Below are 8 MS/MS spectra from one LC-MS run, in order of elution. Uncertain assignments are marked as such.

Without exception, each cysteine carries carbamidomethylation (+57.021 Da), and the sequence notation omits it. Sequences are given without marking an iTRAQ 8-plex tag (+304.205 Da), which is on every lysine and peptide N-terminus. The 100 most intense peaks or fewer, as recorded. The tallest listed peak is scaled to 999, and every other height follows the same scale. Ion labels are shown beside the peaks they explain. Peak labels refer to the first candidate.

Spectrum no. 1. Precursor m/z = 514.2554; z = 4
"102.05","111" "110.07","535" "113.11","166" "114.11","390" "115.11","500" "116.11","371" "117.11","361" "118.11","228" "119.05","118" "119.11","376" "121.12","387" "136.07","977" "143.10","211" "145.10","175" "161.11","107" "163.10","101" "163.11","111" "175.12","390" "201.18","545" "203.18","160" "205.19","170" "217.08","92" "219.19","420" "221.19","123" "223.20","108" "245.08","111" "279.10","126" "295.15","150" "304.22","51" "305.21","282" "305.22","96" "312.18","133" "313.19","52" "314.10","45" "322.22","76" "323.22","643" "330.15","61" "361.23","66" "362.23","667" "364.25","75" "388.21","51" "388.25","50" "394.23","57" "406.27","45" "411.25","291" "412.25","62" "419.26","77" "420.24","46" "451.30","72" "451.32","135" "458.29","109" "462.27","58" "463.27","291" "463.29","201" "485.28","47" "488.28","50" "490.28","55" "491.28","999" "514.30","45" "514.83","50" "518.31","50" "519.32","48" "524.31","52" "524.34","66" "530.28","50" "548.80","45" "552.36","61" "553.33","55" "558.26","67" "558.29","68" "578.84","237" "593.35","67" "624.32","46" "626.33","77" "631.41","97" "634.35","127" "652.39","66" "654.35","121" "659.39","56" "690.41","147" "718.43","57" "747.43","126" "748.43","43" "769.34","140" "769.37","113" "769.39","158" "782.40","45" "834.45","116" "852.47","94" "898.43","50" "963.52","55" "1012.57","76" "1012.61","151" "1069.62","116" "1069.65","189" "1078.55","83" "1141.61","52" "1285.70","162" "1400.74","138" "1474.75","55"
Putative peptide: no confident match

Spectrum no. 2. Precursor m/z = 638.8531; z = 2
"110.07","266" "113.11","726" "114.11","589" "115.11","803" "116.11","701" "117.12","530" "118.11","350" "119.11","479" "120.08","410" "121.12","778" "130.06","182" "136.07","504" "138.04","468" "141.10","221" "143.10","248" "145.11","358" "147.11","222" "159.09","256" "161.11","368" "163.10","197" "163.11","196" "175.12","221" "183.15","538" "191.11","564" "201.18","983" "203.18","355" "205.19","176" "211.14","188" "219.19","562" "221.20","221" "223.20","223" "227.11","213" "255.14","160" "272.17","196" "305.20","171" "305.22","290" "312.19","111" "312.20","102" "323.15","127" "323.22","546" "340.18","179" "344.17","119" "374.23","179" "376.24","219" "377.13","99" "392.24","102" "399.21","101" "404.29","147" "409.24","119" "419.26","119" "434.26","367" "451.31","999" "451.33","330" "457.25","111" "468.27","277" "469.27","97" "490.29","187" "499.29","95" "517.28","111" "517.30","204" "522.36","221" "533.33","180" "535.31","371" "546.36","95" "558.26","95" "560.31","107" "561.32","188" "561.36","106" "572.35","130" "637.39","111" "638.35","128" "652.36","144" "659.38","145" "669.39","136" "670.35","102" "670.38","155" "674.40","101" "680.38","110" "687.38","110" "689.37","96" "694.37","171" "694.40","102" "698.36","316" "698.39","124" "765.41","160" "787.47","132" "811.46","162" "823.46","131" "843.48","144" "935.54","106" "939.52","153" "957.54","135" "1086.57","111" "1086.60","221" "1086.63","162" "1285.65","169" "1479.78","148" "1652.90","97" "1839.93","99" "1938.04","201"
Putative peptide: no peptide assigned

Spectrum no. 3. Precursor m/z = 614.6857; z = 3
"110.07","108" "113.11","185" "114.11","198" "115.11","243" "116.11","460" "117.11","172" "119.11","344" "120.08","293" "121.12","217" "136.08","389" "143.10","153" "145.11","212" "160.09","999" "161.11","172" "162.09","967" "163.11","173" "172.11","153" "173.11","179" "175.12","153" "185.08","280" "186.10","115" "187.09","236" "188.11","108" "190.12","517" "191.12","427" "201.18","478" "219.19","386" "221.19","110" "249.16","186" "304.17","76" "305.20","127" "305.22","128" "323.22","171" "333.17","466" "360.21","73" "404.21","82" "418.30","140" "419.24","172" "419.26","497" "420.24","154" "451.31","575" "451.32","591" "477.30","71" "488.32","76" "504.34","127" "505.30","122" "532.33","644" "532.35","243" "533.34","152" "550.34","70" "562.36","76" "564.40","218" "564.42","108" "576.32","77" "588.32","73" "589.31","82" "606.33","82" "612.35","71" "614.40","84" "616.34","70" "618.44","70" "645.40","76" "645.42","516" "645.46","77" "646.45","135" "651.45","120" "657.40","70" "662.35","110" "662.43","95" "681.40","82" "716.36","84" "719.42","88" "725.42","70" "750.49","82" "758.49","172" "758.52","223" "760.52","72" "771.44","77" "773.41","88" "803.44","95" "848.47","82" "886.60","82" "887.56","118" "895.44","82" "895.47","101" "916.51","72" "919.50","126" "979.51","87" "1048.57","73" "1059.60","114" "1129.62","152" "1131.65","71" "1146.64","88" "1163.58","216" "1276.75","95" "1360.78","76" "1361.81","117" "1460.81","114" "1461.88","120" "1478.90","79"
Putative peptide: no confident match

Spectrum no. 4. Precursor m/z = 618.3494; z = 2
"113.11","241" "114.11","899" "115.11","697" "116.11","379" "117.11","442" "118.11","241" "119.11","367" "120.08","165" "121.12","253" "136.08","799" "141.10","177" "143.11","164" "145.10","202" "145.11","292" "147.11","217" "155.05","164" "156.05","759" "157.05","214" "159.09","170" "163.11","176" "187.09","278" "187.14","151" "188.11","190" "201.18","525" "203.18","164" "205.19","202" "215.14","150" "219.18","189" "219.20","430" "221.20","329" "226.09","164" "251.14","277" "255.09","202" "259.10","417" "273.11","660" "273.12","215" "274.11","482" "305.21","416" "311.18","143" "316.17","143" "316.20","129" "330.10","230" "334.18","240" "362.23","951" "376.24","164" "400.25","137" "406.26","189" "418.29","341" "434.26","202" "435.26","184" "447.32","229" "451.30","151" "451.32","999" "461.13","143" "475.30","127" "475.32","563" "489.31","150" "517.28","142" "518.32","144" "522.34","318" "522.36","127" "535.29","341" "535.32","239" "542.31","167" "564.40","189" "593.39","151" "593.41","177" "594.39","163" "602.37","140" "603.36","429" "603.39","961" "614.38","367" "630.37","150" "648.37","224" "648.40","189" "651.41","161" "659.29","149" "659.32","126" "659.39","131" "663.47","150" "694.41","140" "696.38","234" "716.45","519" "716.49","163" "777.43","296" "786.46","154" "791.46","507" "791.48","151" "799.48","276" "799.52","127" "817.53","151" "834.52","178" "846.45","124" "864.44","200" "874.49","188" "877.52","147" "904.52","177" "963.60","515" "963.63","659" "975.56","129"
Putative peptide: none found

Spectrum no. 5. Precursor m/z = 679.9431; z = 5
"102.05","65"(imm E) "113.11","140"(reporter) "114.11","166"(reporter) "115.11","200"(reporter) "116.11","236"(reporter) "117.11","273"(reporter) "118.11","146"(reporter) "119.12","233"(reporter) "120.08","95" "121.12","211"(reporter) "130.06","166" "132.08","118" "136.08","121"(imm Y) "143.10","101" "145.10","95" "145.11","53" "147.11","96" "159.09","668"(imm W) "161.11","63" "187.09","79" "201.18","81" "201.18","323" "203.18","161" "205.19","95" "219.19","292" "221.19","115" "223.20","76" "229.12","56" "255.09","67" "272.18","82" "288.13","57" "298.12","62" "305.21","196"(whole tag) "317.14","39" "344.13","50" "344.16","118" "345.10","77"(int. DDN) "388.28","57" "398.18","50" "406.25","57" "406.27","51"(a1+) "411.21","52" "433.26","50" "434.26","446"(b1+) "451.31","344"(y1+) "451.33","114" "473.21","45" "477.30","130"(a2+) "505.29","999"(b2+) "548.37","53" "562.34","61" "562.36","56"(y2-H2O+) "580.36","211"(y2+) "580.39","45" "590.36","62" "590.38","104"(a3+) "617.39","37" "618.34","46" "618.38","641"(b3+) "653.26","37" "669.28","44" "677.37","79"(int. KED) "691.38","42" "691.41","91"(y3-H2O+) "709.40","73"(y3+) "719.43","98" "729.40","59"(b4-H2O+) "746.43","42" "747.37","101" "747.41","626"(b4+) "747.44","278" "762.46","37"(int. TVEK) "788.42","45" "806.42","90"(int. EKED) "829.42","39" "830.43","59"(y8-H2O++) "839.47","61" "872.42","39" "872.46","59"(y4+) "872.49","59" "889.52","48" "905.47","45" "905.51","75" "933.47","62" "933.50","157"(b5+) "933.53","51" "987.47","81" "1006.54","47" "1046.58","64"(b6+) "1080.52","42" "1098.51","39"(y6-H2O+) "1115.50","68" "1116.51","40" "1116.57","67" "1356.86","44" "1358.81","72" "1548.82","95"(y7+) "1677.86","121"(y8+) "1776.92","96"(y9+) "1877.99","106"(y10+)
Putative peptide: EALEWLDDNQTVEKEDYEEK [very strong]
Modifications: only the fixed ones | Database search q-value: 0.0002

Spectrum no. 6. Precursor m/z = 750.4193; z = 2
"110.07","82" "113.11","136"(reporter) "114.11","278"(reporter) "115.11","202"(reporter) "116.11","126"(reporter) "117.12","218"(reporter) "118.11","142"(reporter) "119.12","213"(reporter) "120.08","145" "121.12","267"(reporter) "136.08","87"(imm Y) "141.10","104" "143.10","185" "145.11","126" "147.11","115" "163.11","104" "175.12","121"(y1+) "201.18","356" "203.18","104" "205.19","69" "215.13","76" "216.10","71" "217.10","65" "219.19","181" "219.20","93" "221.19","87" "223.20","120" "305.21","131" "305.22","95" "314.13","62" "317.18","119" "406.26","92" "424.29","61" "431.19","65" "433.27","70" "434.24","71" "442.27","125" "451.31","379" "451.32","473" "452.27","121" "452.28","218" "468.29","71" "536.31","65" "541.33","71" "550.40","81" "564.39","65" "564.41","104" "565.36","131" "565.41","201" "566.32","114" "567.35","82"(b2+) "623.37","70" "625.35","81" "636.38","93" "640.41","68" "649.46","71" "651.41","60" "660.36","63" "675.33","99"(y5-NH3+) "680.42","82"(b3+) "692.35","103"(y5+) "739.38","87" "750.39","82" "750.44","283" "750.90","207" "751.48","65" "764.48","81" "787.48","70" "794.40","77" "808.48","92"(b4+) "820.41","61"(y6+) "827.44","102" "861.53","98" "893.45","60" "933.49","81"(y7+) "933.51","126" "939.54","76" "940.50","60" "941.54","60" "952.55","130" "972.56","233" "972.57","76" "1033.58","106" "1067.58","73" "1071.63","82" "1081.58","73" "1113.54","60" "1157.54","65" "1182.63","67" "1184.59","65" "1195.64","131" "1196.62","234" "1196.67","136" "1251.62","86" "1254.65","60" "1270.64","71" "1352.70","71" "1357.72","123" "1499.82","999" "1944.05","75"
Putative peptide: YVLQPFWSR [weak]

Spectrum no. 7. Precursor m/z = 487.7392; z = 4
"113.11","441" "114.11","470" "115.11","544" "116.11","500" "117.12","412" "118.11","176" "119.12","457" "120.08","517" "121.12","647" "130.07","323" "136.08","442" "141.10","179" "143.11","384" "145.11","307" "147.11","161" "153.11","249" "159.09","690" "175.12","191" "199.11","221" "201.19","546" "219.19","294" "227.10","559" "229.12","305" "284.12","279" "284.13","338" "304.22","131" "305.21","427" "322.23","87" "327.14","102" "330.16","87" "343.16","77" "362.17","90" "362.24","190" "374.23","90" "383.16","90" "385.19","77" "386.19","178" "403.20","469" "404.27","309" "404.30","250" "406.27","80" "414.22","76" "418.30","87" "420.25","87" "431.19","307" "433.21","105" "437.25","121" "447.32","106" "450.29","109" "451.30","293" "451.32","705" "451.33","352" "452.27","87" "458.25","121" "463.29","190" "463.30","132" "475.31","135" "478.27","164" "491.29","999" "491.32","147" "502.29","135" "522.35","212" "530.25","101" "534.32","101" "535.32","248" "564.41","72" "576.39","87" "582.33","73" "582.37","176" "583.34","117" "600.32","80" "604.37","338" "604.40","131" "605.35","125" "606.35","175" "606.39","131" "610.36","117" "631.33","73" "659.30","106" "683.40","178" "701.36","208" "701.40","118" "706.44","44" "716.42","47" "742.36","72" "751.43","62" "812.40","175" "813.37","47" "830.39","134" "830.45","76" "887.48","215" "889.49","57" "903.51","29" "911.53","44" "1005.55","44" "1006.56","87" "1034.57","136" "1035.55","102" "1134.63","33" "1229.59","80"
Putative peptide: not identified

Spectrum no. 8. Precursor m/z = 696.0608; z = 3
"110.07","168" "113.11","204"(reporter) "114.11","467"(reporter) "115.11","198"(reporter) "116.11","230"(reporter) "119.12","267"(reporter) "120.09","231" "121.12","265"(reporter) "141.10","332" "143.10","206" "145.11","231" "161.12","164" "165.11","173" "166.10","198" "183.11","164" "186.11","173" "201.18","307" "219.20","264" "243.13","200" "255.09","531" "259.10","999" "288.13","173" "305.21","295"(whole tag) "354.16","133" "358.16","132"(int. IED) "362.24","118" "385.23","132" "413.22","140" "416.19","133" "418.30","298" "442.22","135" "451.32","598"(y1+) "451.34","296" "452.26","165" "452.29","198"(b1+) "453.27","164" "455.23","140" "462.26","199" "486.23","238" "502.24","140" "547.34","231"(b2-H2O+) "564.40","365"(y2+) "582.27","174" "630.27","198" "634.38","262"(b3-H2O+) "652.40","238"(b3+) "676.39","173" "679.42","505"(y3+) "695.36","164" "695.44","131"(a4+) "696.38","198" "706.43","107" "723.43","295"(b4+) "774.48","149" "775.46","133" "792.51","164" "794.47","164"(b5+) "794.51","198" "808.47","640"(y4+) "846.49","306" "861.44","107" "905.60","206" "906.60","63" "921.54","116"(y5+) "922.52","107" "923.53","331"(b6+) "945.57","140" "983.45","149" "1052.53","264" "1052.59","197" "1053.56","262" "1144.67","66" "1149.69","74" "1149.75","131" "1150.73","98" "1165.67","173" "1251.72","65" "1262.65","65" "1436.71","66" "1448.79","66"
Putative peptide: FLSAAEELIEDLK [very strong]
Modifications: only the fixed ones | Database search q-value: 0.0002

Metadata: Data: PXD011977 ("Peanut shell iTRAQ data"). The sample analysed here came from Arachis hypogaea. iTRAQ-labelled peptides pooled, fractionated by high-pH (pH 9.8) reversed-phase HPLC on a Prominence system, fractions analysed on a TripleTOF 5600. Experimental condition: run type: fraction series; material: shell; extract: high-pH reversed-phase peptide fraction; itraq channels: mixed treatment conditions. Protease used: trypsin. Measurements were performed with TripleTOF 5600 as the instrument.